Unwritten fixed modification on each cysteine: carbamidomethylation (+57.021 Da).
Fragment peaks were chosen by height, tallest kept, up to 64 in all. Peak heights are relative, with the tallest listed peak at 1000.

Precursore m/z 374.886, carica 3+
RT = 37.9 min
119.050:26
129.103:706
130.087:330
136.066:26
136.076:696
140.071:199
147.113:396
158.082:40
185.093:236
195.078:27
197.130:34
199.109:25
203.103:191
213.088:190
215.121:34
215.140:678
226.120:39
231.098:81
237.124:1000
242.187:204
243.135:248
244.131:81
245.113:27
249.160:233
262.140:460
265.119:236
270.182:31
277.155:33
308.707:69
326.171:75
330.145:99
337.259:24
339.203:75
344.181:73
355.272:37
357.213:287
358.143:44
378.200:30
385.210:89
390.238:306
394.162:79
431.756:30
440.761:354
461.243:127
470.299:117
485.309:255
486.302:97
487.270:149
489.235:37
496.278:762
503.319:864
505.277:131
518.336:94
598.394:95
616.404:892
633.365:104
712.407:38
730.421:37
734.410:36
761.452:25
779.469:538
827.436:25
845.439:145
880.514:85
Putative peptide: LETYIKLDK (prob. 99%)
Elemental formula: C52H87N11O16 | Monoisotopic mass: 1121.6332 Da | Explained intensity: 85% | Source protein: Cyclin-dependent kinase 16 (CDK16, Q00536) | Protein positions: 162-170 | Species: Homo sapiens | Observed mass: 1121.636 Da | Order not fixed by the main ion series: L1-E2, K6-L7
Ion assignments: y1-H2O (129.103); y1-NH3 (130.087); Imm-Y (136.076); y1 (147.113); ET-CO internal (203.103); ET-H2O internal (213.088); a2 (215.140); ET internal (231.098); TY-CO internal (237.124); IK internal (242.187); b2 (243.135); y2-H2O (244.131); y2-NH3 (245.113); YI-CO internal (249.160); y2 (262.140); TY internal (265.119); YI internal (277.155); y5++ (308.707); b3-H2O (326.171); b3 (344.181); IKL internal (355.272); y3-H2O (357.213); TYI internal (378.200); y6++ (390.238); ETY internal (394.162); y7-H2O++ (431.756); y7++ (440.761); IKLD internal (470.299); y4-H2O (485.309); b4-H2O (489.235); y8-H2O++ (496.278); y4 (503.319); YIKL internal (518.336); y5-H2O (598.394); y5 (616.404); b6-H2O (730.421); y6-H2O (761.452); y6 (779.469); y7 (880.514)

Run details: Sample source (organism): Homo sapiens. Cleavage enzyme: trypsin. Peptides were fragmented with HCD.